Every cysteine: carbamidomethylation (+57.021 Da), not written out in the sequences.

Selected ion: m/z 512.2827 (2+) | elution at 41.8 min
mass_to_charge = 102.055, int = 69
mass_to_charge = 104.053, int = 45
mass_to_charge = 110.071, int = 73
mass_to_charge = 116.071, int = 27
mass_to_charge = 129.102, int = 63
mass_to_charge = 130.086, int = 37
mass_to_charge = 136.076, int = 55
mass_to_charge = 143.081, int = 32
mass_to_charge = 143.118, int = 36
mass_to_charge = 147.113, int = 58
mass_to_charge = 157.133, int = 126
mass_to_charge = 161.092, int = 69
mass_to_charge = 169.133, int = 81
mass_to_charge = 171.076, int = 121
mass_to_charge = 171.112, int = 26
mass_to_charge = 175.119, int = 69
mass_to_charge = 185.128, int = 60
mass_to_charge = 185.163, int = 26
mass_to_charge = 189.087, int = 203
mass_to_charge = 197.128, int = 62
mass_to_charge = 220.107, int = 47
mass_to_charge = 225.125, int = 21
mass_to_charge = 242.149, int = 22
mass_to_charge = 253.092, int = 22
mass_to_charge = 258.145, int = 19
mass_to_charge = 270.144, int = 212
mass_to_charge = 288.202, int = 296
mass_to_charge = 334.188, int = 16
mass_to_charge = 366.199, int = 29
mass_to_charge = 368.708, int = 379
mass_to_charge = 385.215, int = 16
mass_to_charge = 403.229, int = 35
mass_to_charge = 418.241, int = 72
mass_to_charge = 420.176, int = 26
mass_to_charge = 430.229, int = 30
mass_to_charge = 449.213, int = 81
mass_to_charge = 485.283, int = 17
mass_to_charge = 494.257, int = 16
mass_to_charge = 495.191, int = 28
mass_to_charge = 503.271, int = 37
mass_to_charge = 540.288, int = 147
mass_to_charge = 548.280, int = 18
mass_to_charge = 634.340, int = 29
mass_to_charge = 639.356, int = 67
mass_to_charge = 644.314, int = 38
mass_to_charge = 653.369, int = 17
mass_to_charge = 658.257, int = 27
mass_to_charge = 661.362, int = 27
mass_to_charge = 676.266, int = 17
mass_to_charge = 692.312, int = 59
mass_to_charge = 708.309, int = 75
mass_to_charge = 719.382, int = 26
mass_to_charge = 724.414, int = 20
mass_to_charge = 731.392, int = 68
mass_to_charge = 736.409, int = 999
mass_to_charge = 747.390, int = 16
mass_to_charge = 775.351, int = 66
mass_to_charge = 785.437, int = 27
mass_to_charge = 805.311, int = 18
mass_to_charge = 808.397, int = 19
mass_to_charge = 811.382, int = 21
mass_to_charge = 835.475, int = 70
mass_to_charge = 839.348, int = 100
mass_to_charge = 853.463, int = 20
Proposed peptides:
1) STVPVHDIR, confident, 99%
Modified residues: none | Chemical formula: C44H74N14O14 | Matched intensity: 65% | Bond coverage: 7 of 8 | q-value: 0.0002 | Observed mass: 1022.551 Da | Order taken from the database: S1-T2
Fragment annotation: [(175.119, "y1"), (288.202, "y2"), (403.229, "y3"), (540.288, "y4"), (639.356, "y5"), (736.409, "y6"), (368.708, "y6++"), (835.475, "y7"), (418.241, "y7++"), (189.087, "b2"), (719.382, "y6-NH3"), (171.076, "b2-H2O"), (270.144, "b3-H2O"), (161.092, "a2"), (169.133, "int. VP-CO"), (197.128, "int. VP"), (253.092, "int. HD"), (334.188, "int. PVH"), (449.213, "int. PVHD"), (110.071, "imm H")]

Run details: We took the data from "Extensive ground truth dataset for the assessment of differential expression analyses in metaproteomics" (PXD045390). The proteins were cleaved with trypsin. These are HCD spectra acquired on Orbitrap Exploris 480.